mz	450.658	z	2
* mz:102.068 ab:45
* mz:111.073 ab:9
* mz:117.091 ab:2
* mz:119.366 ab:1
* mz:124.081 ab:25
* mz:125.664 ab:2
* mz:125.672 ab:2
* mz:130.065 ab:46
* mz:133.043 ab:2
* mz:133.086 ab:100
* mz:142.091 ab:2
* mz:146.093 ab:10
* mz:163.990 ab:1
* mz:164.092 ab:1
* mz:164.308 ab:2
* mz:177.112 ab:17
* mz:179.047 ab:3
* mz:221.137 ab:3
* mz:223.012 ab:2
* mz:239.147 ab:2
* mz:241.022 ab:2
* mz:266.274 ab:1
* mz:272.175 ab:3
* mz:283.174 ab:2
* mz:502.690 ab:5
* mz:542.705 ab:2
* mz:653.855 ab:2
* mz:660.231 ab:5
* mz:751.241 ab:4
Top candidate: no reliable match
Measured neutral mass: 899.301 Da

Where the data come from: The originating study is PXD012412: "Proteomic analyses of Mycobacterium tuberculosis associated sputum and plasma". Species in the dataset: Mycobacterium tuberculosis and Homo sapiens. Experimental condition: extract: FASP tryptic digest. Enzymatic digestion was performed using trypsin. The measurements used Q Exactive as the mass spectrometer and HCD for fragmentation.